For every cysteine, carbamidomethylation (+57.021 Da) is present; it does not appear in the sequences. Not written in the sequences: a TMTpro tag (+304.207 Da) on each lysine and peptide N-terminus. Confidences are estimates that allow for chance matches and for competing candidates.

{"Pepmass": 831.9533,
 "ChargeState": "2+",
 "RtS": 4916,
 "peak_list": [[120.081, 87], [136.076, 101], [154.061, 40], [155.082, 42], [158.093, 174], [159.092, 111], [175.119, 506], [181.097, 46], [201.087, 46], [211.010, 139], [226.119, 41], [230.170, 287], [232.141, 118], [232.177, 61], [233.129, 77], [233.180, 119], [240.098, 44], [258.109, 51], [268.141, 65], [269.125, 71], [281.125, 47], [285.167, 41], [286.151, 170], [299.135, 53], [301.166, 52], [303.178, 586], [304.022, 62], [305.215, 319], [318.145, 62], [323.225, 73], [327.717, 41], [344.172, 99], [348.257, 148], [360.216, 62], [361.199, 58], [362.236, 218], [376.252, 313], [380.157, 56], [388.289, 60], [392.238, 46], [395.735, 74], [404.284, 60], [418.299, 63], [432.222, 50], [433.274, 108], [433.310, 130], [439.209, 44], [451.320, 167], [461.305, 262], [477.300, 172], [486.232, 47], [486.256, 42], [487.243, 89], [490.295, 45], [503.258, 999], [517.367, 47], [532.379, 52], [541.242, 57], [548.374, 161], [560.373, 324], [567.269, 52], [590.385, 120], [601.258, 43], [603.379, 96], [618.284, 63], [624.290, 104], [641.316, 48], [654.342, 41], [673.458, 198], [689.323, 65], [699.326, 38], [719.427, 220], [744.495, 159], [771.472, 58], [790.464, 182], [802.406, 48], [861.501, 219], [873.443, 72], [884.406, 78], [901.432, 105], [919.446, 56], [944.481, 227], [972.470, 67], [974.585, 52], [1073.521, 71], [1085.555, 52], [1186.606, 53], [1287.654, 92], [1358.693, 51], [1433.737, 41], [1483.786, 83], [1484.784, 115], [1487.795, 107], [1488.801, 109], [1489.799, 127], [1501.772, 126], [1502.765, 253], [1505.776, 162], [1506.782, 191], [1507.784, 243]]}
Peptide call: ATLEAAIADAEQR [0.99]
Molecular formula: C64[13C]7H120N18[15N]2O25
Bonds covered: 12 of 12
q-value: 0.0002
Order taken from the database: none
Identified fragments:
| m/z | ion |
|---|---|
| 158.093 | y(1)-NH3 |
| 175.119 | y(1) |
| 258.109 | internal ADA |
| 285.167 | y(2)-H2O |
| 286.151 | y(2)-NH3 |
| 303.178 | y(2) |
| 305.215 | cleaved tag |
| 348.257 | a(1) |
| 376.252 | b(1) |
| 432.222 | y(3) |
| 477.300 | b(2) |
| 486.232 | y(4)-NH3 |
| 503.258 | y(4) |
| 590.385 | b(3) |
| 601.258 | y(5)-NH3 |
| 618.284 | y(5) |
| 689.323 | y(6) |
| 719.427 | b(4) |
| 790.464 | b(5) |
| 802.406 | y(7) |
| 861.501 | b(6) |
| 873.443 | y(8) |
| 944.481 | y(9) |
| 974.585 | b(7) |
| 1073.521 | y(10) |
| 1186.606 | y(11) |
| 1287.654 | y(12) |
| 1488.801 | b(12) |
| 1489.799 | b(12) M+1 |

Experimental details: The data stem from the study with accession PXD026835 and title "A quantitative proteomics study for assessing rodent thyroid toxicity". The sample is from Rattus norvegicus. The sample: strain: Wistar (RjHan:WI), male; material: liver; fraction: 1. Proteins were subjected to digestion with trypsin. Fragmentation was carried out by HCD, with Q Exactive HF as the instrument.